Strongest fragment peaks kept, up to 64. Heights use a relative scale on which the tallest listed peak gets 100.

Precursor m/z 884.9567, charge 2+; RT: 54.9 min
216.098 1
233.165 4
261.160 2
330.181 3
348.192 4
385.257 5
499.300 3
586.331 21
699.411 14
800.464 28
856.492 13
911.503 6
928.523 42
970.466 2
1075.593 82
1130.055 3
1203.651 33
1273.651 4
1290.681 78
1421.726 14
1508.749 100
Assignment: FISMSQFQTISNPLR [almost certain, 99%]
PTMs: none
Elemental formula: C79H125N21O23S
Intensity explained: 96%
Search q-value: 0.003
Neutral mass: 1767.899 Da
Residues the ladder does not order: F1-I2, P13-R15
Labelled peaks: int(SQ) (216.098); a2+ (233.165); b2+ (261.160); b3-H2O+ (330.181); b3+ (348.192); y3+ (385.257); y4+ (499.300); y5+ (586.331); y6+ (699.411); y7+ (800.464); y8-NH3+ (911.503); y8+ (928.523); y9+ (1075.593); y10+ (1203.651); y11-NH3+ (1273.651); y11+ (1290.681); y12+ (1421.726); y13+ (1508.749)

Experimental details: The peptides result from digestion with trypsin. Source instrument: Q Exactive.